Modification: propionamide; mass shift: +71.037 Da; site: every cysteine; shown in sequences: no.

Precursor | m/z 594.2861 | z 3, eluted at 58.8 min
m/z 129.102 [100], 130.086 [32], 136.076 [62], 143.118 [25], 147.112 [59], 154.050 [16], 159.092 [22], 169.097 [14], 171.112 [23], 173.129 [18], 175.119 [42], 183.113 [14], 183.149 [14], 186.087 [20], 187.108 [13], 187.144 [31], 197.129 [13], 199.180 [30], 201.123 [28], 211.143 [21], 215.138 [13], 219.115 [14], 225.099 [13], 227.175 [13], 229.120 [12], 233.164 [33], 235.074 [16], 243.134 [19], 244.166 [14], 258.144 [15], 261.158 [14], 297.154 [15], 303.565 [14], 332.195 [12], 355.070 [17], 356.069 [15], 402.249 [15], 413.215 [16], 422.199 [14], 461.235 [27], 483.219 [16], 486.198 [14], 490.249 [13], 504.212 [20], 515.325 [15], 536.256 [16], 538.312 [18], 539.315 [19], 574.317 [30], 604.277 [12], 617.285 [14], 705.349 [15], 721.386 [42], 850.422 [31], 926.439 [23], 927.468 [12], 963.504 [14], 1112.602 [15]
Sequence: SM(ox)TPAQADLEFLENAK [confident, 99%]
Modifications: oxidation on M2 | Calculated monoisotopic mass: 1779.8349 Da | Mass error: +0.9 ppm | Explained intensity: 36% | Backbone bonds with an ion: 9 of 15 | Protein's organism: Bos taurus | Observed mass: 1779.836 Da
Matched peaks: 129.102 -> y1-H2O+, 147.112 -> y1+, 721.386 -> y6+, 130.086 -> y1-NH3+, 850.422 -> y7+, 574.317 -> y5+, 201.123 -> y2-NH3+, 461.235 -> y4+, 504.212 -> b5+, 235.074 -> b2+, 483.219 -> int(PAQAD), 297.154 -> int(PAQ), 963.504 -> y8+, 486.198 -> b5-H2O+, 332.195 -> y3+

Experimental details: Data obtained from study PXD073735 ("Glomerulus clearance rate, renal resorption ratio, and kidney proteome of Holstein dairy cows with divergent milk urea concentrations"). Material from Bos taurus was analysed. Conditions of this sample: strain: German Holstein; material: kidney cortex and medulla; medium: total mixed ration, 15% crude protein. Protein cleavage by trypsin. The instrument in this experiment was Q Exactive HF.